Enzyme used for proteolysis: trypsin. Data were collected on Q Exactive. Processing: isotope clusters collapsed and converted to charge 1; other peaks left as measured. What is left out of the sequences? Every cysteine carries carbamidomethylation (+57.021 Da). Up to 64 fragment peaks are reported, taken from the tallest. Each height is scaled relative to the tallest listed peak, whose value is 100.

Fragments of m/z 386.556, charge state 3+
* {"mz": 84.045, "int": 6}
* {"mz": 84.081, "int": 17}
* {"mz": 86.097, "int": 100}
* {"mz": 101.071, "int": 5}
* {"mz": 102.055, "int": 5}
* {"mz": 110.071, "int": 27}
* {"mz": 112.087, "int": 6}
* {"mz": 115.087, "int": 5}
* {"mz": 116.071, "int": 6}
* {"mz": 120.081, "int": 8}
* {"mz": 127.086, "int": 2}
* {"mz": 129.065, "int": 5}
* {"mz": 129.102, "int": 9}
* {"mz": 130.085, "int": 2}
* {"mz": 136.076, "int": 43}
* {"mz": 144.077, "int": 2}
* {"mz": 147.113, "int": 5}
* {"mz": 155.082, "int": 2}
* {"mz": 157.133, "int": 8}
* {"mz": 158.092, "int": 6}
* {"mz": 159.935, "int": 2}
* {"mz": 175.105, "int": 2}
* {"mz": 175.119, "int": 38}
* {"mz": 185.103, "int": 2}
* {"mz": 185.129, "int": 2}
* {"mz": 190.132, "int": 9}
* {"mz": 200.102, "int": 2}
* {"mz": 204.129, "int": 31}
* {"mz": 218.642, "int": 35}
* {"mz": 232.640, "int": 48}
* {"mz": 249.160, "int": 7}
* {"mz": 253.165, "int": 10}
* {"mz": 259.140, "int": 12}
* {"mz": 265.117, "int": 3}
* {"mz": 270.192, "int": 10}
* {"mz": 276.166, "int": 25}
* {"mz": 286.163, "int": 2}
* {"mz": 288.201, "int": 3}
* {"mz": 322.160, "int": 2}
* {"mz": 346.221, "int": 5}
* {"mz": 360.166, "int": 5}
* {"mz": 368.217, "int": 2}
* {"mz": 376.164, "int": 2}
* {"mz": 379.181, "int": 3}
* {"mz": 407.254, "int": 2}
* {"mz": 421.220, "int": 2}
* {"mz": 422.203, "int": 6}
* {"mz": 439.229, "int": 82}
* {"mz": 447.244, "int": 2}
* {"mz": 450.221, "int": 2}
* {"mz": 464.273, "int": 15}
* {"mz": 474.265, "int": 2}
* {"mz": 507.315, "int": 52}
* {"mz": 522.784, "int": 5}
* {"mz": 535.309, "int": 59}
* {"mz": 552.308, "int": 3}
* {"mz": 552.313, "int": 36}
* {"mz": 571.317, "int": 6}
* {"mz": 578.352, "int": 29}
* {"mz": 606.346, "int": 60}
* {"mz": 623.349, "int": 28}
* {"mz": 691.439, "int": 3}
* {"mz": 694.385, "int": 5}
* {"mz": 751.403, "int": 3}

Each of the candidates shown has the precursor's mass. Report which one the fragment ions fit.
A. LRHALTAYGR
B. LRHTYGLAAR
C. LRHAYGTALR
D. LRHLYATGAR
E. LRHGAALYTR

E. Matching the b and y ions to the spectrum gives 6 for A, 6 for B, 7 for C, 6 for D and 15 for E.

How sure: firm, 99%
Peak labels: 86.097 imm. L/I, 101.071 int(GA-CO), 110.071 imm. H, 112.087 imm. R-NH3, 127.086 b2-NH3++, 129.065 int(GA), 136.076 imm. Y, 157.133 int(AL-CO), 158.092 y1-NH3, 175.119 y1, 185.129 int(AL), 200.102 int(GAA), 204.129 b3++, 232.640 b4++, 253.165 b2-NH3, 259.140 y2-NH3, 265.117 int(YT), 270.192 b2, 276.166 y2, 407.254 b3, 421.220 y3-H2O, 422.203 y3-NH3, 439.229 y3, 447.244 b4-NH3, 464.273 b4, 507.315 a5, 522.784 y9++, 535.309 b5, 552.313 y4, 578.352 a6, 606.346 b6, 623.349 y5, 694.385 y6, 751.403 y7